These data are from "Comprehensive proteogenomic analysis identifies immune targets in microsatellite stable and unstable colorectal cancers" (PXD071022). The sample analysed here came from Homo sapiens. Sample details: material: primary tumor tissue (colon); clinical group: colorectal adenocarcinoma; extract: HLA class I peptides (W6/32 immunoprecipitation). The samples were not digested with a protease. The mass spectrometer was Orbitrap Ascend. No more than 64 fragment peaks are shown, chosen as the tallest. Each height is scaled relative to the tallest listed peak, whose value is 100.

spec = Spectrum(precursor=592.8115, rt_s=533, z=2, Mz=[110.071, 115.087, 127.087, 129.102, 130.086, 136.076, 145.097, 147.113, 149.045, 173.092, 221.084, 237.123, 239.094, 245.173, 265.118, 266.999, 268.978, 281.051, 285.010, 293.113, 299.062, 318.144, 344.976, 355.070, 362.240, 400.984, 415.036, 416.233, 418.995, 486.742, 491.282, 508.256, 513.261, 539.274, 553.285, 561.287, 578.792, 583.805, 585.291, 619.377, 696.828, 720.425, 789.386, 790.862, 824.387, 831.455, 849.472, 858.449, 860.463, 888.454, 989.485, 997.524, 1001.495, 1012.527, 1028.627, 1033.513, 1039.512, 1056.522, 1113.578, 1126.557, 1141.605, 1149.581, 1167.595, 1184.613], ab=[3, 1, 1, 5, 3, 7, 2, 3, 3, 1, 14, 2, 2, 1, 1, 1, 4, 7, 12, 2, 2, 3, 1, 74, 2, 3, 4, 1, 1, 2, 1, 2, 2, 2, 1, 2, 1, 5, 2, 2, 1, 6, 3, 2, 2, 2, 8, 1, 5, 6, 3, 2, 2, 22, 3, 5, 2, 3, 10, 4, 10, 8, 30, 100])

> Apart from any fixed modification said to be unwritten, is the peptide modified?
The answer is no.

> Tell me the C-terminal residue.
K, lysine.

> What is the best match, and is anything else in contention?
ATYETKESKK
ID confidence: 0.99

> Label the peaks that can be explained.
* 129.102 = y1-H2O
* 130.086 = y1-NH3
* 136.076 = imm Y
* 145.097 = a2
* 147.113 = y1
* 173.092 = b2
* 318.144 = b3-H2O
* 362.240 = y3
* 416.233 = y7-H2O++
* 491.282 = y4
* 583.805 = precursor-H2O++
* 619.377 = y5
* 720.425 = y6
* 831.455 = y7-H2O
* 849.472 = y7
* 1012.527 = y8
* 1113.578 = y9
* 1184.613 = precursor

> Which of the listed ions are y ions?
y1, y3, y4, y5, y6, y7, y8 and y9.

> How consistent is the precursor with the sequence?
The error is 0.0 ppm relative to the theoretical m/z of 592.8115.

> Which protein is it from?
Cofilin-1 (CFL1, P23528), residues 87 to 96 (not unique: other genes encoding it, 1).

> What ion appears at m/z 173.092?
m/z 173.092 represents b2, namely the first 2 residues (AT), charge 1+.